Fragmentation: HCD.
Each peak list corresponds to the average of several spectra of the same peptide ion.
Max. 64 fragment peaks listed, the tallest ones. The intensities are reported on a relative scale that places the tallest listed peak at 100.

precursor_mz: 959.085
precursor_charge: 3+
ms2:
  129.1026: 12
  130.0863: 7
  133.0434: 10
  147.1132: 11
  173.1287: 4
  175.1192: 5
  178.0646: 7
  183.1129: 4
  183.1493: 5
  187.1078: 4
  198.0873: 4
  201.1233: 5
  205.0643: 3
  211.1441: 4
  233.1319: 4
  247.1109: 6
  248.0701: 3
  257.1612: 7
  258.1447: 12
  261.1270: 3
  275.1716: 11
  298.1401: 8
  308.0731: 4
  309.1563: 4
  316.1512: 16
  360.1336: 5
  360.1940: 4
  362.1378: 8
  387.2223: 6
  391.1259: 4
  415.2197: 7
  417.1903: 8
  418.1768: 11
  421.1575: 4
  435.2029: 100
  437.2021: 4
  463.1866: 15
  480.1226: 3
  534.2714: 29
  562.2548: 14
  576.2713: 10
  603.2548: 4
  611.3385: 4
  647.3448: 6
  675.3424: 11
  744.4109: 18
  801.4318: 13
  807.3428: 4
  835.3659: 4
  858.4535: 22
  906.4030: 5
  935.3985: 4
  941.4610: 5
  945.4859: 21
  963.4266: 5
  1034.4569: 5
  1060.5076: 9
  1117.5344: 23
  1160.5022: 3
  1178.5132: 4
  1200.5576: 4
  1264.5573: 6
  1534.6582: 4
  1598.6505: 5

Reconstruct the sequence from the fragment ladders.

Neutral mass 2874.233 Da (precursor m/z 959.085, 3+).

y ions: C-terminus first, starting mass water plus a proton (19.018):
y1 147.1132: +128.0954 = K
y2 275.1716: +128.0584 = Q
y 435.2029: +160.0313 = a gap that fits C + G (order open)
y 534.2714: +99.0685 = V
y 647.3448: +113.0734 = L/I
y 744.4109: +97.0661 = P
y 801.4318: +57.0209 = G
y 858.4535: +57.0217 = G
y 945.4859: +87.0324 = S
y 1060.5076: +115.0217 = D
y 1117.5344: +57.0268 = G
y 1264.5573: +147.0229 = M(+15.99)
y 1598.6505: +334.0932 = an unassigned stretch
The whole peptide (MH+) lies 1276.59 above the last y ion, matching an unassigned stretch

The b ladder begins at 1.007 (a proton) and is read from the N-terminus:
b2 201.1233: +200.1160 = a gap that fits L/I + S, or T + V (order open)
b3 316.1512: +115.0279 = D
b4 415.2197: +99.0685 = V
b5 562.2548: +147.0351 = M(+15.99)
b6 675.3424: +113.0876 = L/I
b 835.3659: +160.0235 = a gap that fits C + G (order open)
b 906.4030: +71.0371 = A
b 963.4266: +57.0236 = G
b 1034.4569: +71.0303 = A
b 1178.5132: +144.0563 = a gap that fits G + S (order open)

From b 1178.5132, y 1598.6505 and the neutral mass: 99.08 = V

The steps fix [200.1160 Da]DVM[Oxidation]L[160.0235 Da]AGA[144.0563 Da]V[334.0932 Da]M[Oxidation]GDSGGPLV[160.0313 Da]QK, where a mass stands for residues that they leave open. I and L are not distinguished.

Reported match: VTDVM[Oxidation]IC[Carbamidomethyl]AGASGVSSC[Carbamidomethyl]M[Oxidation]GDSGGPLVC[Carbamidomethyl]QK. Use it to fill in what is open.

200.1160: VT, 200.116 by calculation
160.0235: C[Carbamidomethyl], 160.031 by calculation
144.0563: SG, 144.053 by calculation
334.0932: SSC[Carbamidomethyl], 334.095 by calculation
160.0313: C[Carbamidomethyl], 160.031 by calculation
The peptide's calculated mass is 2874.233 Da.

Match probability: 0.99
Fragment assignments: 147.11 -> y1; 275.17 -> y2; 435.20 -> y3; 534.27 -> y4; 647.34 -> y5; 744.41 -> y6; 801.43 -> y7; 858.45 -> y8; 945.49 -> y9; 1060.51 -> y10; 1117.53 -> y11; 1264.56 -> y12; 1598.65 -> y15; 201.12 -> b2; 316.15 -> b3; 415.22 -> b4; 562.25 -> b5; 675.34 -> b6; 835.37 -> b7; 906.40 -> b8; 963.43 -> b9; 1034.46 -> b10; 1178.51 -> b12; 129.10 -> y1-H2O; 130.09 -> y1-NH3; 257.16 -> y2-H2O; 258.14 -> y2-NH3; 417.19 -> y3-H2O; 418.18 -> y3-NH3; 1200.56 -> y12-CH4SO; 1534.66 -> y15-CH4SO; 183.11 -> b2-H2O; 298.14 -> b3-H2O; 611.34 -> b6-CH4SO; 1160.50 -> b12-H2O; 173.13 -> a2; 387.22 -> a4; 183.15 -> internal PL-CO; 187.11 -> internal VS; 205.06 -> internal M[Oxidation]G; 211.14 -> internal PL; 233.13 -> internal M[Oxidation]I-CO; 247.11 -> internal VM[Oxidation]; 248.07 -> internal SC[Carbamidomethyl]; 261.13 -> internal M[Oxidation]I; 308.07 -> internal C[Carbamidomethyl]M[Oxidation]; 360.13 -> internal C[Carbamidomethyl]AGA; 360.19 -> internal VM[Oxidation]I; 362.14 -> internal DVM[Oxidation]; 421.16 -> internal M[Oxidation]IC[Carbamidomethyl]; 463.19 -> internal TDVM[Oxidation]; 480.12 -> internal C[Carbamidomethyl]M[Oxidation]GD; 133.04 -> C(cam) immonium